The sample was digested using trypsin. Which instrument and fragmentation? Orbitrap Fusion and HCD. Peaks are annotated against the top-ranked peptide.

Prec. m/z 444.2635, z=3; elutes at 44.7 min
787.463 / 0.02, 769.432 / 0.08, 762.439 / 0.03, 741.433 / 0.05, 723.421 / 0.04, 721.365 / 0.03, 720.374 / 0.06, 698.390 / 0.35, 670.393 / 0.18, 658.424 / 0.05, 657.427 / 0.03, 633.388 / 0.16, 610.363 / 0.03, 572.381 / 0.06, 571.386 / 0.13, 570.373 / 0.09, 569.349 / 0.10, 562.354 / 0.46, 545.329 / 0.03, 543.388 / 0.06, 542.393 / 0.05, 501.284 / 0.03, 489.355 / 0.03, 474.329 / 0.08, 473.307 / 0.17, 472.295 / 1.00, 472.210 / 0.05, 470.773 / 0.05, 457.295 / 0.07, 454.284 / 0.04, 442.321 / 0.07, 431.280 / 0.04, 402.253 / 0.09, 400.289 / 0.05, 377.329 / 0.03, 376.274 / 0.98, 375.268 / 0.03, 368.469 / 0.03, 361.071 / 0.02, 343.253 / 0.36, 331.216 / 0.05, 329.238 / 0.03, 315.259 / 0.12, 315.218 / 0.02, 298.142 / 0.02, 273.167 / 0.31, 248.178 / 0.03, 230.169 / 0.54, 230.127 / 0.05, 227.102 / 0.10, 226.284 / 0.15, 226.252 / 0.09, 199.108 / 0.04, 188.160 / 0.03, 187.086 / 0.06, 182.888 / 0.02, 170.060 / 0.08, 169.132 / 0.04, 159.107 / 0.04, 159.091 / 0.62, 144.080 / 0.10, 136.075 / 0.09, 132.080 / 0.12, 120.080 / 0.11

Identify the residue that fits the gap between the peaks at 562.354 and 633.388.
Difference 71.034, in line with alanine (A) (residue mass 71.037).

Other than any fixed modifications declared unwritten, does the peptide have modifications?
Yes. Modification(s): a TMT 6/10/11-plex tag on the N-terminus and a TMT 6/10/11-plex tag on K7.

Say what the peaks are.
159.091 = immonium W; 199.108 = int(EP-CO); 227.102 = int(EP); 230.169 = cleaved tag; 273.167 = y2-NH3++; 315.259 = a1; 343.253 = b1; 376.274 = y1; 454.284 = b2-H2O; 472.295 = b2; 545.329 = y2-NH3; 562.354 = y2; 569.349 = b3; 633.388 = y3; 670.393 = a4; 698.390 = b4; 741.433 = a5; 762.439 = y4; 769.432 = b5

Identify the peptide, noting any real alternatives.
[+229.1629]-LEPEAWK[+229.1629]
Reliability: near certain, 99%

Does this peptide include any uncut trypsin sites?
No missed cleavages.

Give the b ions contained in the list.
b1, b2, b3, b4 and b5.

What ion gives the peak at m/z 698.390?
The peak at m/z 698.390 belongs to b4, i.e. the first 4 residues (LEPE), charge 1+.

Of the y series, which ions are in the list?
y1, y2, y3 and y4.